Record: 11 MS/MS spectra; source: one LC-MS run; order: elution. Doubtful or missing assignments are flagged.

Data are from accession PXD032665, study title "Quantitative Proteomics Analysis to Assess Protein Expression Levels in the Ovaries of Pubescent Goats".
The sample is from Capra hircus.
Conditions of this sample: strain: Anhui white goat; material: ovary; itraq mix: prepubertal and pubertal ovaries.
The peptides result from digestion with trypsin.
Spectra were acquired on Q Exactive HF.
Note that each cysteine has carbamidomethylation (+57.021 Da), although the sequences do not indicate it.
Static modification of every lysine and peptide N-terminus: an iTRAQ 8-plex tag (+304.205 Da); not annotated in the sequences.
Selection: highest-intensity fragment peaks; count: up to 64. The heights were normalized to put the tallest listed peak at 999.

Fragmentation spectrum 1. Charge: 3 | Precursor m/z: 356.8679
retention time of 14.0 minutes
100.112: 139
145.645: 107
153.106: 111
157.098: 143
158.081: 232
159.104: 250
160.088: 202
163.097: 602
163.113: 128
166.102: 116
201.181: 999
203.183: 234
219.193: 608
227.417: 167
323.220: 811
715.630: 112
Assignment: no confident match

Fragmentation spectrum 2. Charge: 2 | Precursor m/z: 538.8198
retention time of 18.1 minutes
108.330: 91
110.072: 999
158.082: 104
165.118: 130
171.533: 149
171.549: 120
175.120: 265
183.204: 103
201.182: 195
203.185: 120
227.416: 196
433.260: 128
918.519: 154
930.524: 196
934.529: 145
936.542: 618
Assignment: not identified

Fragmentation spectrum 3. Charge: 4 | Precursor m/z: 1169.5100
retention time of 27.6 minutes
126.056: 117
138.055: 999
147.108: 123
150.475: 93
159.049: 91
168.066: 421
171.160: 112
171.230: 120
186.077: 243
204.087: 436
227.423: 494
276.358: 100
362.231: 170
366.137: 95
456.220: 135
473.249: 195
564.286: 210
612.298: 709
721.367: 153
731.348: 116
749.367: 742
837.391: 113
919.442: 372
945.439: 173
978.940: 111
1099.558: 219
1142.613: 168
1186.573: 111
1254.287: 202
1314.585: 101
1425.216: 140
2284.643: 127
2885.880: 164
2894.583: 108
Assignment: unidentified

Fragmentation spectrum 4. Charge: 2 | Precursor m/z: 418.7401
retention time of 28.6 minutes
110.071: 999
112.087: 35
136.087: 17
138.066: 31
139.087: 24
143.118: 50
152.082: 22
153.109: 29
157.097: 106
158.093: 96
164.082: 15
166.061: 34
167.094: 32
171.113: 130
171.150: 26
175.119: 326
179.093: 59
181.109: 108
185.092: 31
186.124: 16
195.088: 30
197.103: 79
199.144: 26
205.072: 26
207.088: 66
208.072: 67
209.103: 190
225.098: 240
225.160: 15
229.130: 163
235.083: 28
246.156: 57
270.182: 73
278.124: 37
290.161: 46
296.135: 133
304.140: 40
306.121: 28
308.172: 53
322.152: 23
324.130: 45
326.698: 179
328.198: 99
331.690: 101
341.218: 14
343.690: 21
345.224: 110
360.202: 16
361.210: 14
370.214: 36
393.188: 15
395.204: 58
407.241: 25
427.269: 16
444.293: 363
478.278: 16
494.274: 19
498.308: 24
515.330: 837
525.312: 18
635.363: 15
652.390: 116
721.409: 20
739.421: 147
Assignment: unknown

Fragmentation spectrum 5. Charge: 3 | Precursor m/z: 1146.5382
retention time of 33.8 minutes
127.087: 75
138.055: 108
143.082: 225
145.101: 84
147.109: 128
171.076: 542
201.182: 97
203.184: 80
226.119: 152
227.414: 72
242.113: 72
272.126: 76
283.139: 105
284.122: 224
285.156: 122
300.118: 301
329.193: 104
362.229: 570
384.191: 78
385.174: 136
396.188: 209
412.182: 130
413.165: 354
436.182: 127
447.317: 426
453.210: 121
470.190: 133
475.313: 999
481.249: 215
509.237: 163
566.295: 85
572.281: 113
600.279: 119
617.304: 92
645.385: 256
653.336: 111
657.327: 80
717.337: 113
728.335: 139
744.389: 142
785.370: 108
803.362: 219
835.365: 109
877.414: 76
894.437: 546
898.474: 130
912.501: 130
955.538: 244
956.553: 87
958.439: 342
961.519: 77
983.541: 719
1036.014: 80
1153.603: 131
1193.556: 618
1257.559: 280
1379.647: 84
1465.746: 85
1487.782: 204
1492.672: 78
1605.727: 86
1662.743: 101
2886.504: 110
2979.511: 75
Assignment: no confident match

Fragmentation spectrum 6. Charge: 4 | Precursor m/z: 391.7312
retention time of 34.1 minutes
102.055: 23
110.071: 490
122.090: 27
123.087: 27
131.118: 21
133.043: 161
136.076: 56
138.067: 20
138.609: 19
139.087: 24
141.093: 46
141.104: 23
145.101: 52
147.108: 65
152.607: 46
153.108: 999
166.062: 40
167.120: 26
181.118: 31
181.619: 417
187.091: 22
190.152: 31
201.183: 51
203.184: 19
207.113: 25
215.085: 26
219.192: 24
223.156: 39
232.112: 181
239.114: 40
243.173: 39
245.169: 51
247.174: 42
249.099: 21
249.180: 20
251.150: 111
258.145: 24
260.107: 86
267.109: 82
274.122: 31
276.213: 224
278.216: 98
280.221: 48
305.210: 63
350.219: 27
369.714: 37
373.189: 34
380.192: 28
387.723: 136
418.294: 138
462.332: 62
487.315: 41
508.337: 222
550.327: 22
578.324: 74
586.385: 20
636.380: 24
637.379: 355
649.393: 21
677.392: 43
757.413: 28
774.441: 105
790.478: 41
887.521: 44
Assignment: unassigned

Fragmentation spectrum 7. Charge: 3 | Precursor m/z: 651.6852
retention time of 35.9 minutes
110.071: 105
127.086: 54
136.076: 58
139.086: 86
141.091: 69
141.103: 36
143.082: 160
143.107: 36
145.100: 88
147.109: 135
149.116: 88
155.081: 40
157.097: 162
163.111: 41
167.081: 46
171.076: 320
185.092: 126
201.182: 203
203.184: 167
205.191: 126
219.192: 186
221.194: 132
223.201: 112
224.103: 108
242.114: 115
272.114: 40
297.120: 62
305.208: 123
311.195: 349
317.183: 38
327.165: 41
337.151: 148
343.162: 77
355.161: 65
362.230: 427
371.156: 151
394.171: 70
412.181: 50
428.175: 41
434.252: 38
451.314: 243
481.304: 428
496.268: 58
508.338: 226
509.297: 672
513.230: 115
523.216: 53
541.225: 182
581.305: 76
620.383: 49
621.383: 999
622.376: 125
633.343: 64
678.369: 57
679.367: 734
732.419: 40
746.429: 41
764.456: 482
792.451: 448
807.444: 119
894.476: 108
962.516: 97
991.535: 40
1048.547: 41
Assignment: no confident match

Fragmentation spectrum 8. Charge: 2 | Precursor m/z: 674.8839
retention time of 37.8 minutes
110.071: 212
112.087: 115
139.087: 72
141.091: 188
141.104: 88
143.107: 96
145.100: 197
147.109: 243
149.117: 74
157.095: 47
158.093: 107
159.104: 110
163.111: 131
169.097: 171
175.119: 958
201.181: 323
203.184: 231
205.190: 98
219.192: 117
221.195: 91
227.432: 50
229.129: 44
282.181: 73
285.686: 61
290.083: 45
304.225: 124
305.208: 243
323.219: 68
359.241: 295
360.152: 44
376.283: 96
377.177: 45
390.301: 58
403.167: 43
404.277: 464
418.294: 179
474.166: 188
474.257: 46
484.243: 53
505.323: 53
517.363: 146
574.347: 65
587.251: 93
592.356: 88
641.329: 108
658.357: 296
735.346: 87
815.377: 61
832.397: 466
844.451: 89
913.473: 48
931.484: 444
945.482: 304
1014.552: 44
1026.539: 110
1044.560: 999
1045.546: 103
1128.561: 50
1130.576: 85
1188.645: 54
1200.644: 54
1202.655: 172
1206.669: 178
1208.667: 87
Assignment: no peptide assigned

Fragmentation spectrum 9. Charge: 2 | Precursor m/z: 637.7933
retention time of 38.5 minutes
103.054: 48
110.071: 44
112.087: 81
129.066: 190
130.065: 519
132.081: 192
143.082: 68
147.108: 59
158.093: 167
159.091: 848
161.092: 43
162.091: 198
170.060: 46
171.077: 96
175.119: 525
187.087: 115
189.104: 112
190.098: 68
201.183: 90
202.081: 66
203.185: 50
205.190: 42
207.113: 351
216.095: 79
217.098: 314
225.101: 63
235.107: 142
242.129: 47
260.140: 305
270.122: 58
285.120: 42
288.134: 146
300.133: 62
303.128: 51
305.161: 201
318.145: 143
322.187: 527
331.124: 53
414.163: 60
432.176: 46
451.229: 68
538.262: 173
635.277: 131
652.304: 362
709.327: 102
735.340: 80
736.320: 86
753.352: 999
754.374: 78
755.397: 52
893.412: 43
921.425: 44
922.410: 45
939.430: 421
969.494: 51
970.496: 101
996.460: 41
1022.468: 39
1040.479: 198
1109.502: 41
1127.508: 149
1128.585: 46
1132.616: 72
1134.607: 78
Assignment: unassigned

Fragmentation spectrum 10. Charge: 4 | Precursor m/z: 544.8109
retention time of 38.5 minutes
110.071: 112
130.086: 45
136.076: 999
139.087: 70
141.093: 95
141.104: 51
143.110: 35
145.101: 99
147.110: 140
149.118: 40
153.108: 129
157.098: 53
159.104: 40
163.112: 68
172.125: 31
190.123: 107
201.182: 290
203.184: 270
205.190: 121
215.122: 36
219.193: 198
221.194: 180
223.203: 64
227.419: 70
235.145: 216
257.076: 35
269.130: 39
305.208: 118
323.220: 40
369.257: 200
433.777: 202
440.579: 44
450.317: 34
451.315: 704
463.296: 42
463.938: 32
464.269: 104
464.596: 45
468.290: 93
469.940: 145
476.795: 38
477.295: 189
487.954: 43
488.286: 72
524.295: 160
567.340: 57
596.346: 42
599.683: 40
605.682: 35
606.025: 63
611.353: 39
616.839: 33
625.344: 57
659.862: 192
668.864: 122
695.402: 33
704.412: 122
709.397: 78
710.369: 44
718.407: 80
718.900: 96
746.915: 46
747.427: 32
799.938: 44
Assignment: none found

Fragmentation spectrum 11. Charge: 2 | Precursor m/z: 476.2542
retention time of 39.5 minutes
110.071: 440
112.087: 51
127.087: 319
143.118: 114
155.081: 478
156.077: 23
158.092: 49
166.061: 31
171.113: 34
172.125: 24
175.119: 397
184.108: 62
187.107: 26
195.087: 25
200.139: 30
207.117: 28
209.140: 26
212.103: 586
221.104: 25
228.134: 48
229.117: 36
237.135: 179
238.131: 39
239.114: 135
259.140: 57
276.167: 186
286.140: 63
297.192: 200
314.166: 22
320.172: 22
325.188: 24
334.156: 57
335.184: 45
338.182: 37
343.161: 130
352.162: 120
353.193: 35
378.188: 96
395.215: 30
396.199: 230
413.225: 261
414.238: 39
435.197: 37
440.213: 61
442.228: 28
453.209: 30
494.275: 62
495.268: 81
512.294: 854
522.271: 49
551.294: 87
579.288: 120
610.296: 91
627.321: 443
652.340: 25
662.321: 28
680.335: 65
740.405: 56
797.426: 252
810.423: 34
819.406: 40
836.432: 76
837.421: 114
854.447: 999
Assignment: unidentified